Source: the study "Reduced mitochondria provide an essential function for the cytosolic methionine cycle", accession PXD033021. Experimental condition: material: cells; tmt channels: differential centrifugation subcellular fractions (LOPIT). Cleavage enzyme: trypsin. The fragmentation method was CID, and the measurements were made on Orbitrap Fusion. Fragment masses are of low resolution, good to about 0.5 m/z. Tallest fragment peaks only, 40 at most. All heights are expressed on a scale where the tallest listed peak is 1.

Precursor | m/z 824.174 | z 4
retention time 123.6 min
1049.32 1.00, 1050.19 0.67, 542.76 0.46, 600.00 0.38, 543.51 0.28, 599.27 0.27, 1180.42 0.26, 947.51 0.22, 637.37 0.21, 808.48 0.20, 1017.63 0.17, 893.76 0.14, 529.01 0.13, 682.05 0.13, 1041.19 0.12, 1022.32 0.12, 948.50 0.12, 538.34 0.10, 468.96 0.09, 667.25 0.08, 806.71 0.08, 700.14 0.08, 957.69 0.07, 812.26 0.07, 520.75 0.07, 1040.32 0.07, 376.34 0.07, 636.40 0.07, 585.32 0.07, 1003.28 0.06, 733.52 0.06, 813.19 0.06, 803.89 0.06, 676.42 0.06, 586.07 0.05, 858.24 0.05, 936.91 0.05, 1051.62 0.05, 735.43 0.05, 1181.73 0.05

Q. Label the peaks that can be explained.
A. {"538.34": "y(4)", "667.25": "y(5) +E", "468.96": "y(8)^2+ +IGV", "1051.62": "y(9) +D", "1180.42": "y(10) +E", "1049.32": "y(19)^2+", "947.51": "b(6)", "542.76": "b(7)^2+ +H", "599.27": "b(8)^2+ +I", "893.76": "b(14)^2+", "957.69": "b(15)^2+ +Q", "1022.32": "b(16)^2+ +E", "948.50": "b(6) isotope"}

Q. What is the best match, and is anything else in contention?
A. [TMT6plex]-LVETFQHIPSEM[Oxidation]GAQEAEDIGVEHLLR, probability 99%

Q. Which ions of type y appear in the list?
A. y4, y5, y8, y9, y10 and y19.

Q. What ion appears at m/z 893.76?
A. Identity of m/z 893.76: b(14)^2+ - the first 14 residues (LVETFQHIPSEMGA), charge 2+.